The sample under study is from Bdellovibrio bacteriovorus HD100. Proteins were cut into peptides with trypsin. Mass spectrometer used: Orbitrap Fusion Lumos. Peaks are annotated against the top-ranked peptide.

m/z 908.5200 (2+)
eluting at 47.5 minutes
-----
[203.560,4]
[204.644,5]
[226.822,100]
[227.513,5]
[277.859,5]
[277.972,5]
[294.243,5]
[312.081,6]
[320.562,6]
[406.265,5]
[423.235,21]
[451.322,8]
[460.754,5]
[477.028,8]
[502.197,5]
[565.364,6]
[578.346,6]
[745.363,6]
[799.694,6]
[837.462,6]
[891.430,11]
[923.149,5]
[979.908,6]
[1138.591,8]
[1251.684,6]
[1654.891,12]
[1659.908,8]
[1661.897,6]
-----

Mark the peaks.
451.322 -> y1 +K[TMTpro], 565.364 -> y2 +N, 406.265 -> b1 +[TMTpro]-T, 578.346 -> b3 +TA, 837.462 -> b6 +STA, 1138.591 -> b9 +TAE, 1251.684 -> b10 +I

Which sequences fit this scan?
[TMTpro]-TTASTATAEINK[TMTpro]
Estimated confidence: confident

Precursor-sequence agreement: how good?
Calc. m/z 908.5190, error +1.1 ppm.

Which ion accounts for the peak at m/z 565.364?
m/z 565.364 = y2; the last 2 residues (NK), charge 1+.

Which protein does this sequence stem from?
DNA-binding protein (Bd0908, Q6MPE7), residues 8 to 19.

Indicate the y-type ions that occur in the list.
y1 and y2.